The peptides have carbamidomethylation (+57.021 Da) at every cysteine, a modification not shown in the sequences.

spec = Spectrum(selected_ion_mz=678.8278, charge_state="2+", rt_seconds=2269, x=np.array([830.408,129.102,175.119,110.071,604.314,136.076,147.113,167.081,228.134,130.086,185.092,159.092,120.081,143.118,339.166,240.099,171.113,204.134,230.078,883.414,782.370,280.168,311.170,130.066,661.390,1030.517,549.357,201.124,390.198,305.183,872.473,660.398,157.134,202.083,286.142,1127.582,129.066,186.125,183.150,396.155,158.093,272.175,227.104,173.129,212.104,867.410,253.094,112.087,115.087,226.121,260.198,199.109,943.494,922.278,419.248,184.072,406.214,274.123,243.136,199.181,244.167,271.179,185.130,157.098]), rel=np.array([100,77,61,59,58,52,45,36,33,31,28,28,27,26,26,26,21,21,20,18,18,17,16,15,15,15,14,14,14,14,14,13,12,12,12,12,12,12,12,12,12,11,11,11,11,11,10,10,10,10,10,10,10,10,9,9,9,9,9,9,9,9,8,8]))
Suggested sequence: NDPSLPEPTCVK - 0.99
Molecular formula: C57H93N15O21S; Monoisotopic mass: 1355.6391 Da; Precursor mass error: +1.4 ppm; Bonds covered: 7 of 11; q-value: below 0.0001; Source protein: Asparagine--tRNA ligase, cytoplasmic (NARS1, G1SIV7); Residues: 104-115; Neutral mass: 1355.641 Da
Fragment assignments:
| m/z | ion |
|---|---|
| 129.102 | y1-H2O |
| 130.086 | y1-NH3 |
| 147.113 | y1 |
| 202.083 | a2 |
| 230.078 | b2 |
| 396.155 | b4-H2O |
| 406.214 | y3 |
| 604.314 | y5 |
| 830.408 | y7 |
| 943.494 | y8 |
| 1030.517 | y9 |
| 1127.582 | y10 |

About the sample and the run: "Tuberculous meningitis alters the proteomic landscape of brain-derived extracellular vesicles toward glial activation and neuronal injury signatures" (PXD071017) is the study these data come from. Source organism: Oryctolagus cuniculus. Recorded for this sample: material: brain-derived extracellular vesicles. Digested with trypsin. Measurements were performed with Orbitrap Exploris 240 as the instrument.